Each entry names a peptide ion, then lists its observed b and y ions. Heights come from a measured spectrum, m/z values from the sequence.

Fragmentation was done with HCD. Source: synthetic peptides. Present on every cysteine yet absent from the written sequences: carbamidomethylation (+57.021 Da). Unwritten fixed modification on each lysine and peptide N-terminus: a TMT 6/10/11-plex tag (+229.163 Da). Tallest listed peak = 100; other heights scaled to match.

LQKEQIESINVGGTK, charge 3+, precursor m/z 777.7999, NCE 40
343.25 29 b1
376.28 49 y1
414.79 8 b3++
471.31 13 b2
477.32 16 y2
479.31 32 b4++
534.34 23 y3
543.34 85 b5++
591.37 100 y4
599.88 28 b6++
664.40 86 b7++
690.43 30 y5
707.92 68 b8++
764.46 11 b9++
804.48 40 y6
821.48 33 b10++
871.02 5 b11++
917.56 10 y7
957.61 9 b4
1004.59 12 y8
1085.67 12 b5
1133.64 11 y9
1198.76 5 b6
1246.72 5 y10
1327.80 9 b7
1414.83 7 b8

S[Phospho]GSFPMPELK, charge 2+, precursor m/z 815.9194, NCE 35
376.28 75 y1
397.17 22 b1
454.19 4 b2
489.36 44 y2
541.22 7 b3
618.40 6 y3
688.29 13 b4
715.46 100 y4
846.50 7 y5
916.38 12 b6
943.55 66 y6
1090.62 12 y7
1177.65 5 y8
1234.67 10 y9

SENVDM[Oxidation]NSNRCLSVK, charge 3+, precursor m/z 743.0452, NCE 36
317.20 12 b1
376.28 38 y1
418.25 7 y5++
446.24 17 b2
475.34 16 y2
496.30 4 y6++
553.32 9 y7++
560.29 19 b3
562.38 38 y3
596.84 8 y8++
653.86 13 y9++
659.36 20 b4
675.46 18 y4
696.82 3 b10++
727.38 30 y10++
774.38 100 b5
776.84 2 b11++
784.89 1 y11++
835.49 25 y5
876.90 3 b13++
891.45 4 y13++
921.42 6 b6
926.43 3 b14++
955.97 2 y14++
1122.49 1 b8
1851.85 2 b14

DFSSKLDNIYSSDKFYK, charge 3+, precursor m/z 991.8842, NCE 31
345.20 21 b1
376.28 36 y1
492.27 7 b2
512.30 7 b5++
522.34 100 y4++
539.34 18 y2
579.30 7 b3
579.85 4 y5++
623.37 11 y6++
626.35 68 b7++
666.88 21 y7++
683.37 32 b8++
686.41 11 y3
739.92 21 b9++
748.41 7 y8++
821.45 25 b10++
861.98 39 y10++
864.96 11 b11++
965.99 11 b13++
1023.59 4 b5
1043.67 18 y4
1144.62 11 b14++
1218.16 4 b15++
1251.70 18 b7
1299.69 4 b16++
1315.23 4 y16++
1332.76 7 y7
1495.82 4 y8

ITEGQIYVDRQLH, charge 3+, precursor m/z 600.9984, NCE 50
156.08 100 y1
269.16 10 y2
343.25 69 b1
397.22 2 y3
444.30 48 b2
553.32 10 y4
573.34 51 b3
630.37 45 b4
668.35 5 y5
758.42 30 b5
767.42 6 y6
871.51 3 b6
930.48 4 y7
1034.57 2 b7
1248.67 1 b9

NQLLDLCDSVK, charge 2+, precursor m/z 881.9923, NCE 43
344.21 75 b1
376.28 66 y1
472.27 100 b2
475.34 14 y2
562.38 44 y3
585.36 48 b3
677.40 9 y4
698.44 15 b4
813.47 50 b5
837.43 8 y5
926.55 6 b6
950.52 9 y6
1065.54 4 y7
1086.58 2 b7
1178.63 3 y8
1201.61 5 b8
1288.64 1 b9

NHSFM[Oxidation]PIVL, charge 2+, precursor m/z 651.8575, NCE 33
231.17 5 y2
358.19 18 b4++
431.71 100 b5++
441.31 6 y4
480.23 12 b6++
481.27 5 b2
536.78 21 b7++
568.30 6 b3
586.31 3 b8++
715.37 12 b4
862.41 25 b5

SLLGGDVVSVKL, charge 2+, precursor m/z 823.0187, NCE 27
317.20 22 b1
430.29 38 b2
489.36 40 y2
543.37 61 b3
588.43 11 y3
600.39 15 b4
657.41 6 b5
675.46 37 y4
757.47 100 b11++
772.44 55 b6
774.53 21 y5
871.51 19 b7
873.60 47 y6
970.58 21 b8
988.62 5 y7
1045.65 9 y8
1057.61 6 b9
1102.67 36 y9
1156.68 7 b10
1215.75 15 y10
1328.84 9 y11

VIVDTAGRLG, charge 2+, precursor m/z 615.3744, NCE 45
189.12 17 y2
329.24 89 b1
345.22 6 y3
402.25 8 y4
442.32 55 b2
473.28 13 y5
521.32 7 b8++
541.39 25 b3
574.33 100 y6
656.42 59 b4
689.36 10 y7
757.47 17 b5
788.43 11 y8
828.50 4 b6
885.52 6 b7
901.51 16 y9

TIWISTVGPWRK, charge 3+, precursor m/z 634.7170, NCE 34
331.22 91 b1
376.28 66 y1
408.26 17 y4++
436.77 25 y5++
444.30 81 b2
486.30 18 y6++
536.83 18 y7++
580.34 32 y8++
630.38 94 b3
636.88 39 y9++
729.92 100 y10++
743.47 33 b4
763.94 15 b11++
786.47 63 y11++
815.51 9 y4
830.50 17 b5
872.53 97 y5
931.55 18 b6
971.60 8 y6
1030.61 7 b7
1087.63 12 b8
1159.68 15 y8
1272.76 5 y9

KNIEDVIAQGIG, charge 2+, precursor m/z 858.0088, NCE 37
189.12 3 y2
579.35 100 b6++
587.43 8 b1
635.89 45 b7++
671.41 21 b8++
701.47 5 b2
735.44 5 b9++
763.95 3 b10++
814.56 3 b3
943.60 3 b4
1058.62 26 b5
1157.69 11 b6
1270.78 5 b7
1341.81 3 b8

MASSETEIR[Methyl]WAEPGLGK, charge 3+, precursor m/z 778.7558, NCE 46
361.21 72 b1
376.28 32 y1
432.25 39 b2
433.30 63 y2
519.28 31 b3
546.38 10 y3
603.40 31 y4
606.31 26 b4
685.41 6 y10++
700.46 100 y5
735.35 49 b5
829.50 5 y6
836.40 30 b6
900.54 14 y7
965.44 48 b7
1078.53 10 b8
1086.61 5 y8

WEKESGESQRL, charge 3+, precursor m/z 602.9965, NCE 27
416.26 8 y3
451.78 9 b3++
503.29 35 y4
516.30 37 b4++
545.29 21 b2
559.82 16 b5++
588.33 31 b6++
631.85 36 y9++
632.34 25 y5
652.85 100 b7++
696.36 31 b8++
760.39 13 b9++
776.39 16 y7

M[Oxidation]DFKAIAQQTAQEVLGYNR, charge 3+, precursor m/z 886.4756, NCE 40
175.12 76 y1
289.16 20 y2
377.21 7 b1
452.23 16 y3
492.23 30 b2
498.78 8 b4++
509.25 71 y4
534.30 22 b5++
590.84 26 b6++
622.33 57 y5
626.36 16 b7++
639.30 5 b3
690.39 18 b8++
721.40 79 y6
754.42 12 b9++
804.94 11 b10++
840.46 10 b11++
850.44 55 y7
969.01 8 b13++
978.50 60 y8
1010.06 8 y16++
1049.54 99 y9
1067.60 5 b5
1075.09 11 b15++
1083.60 33 y17++
1141.11 17 y18++
1150.59 100 y10
1278.64 53 y11
1406.70 34 y12
1477.74 72 y13
1590.82 18 y14
1661.86 20 y15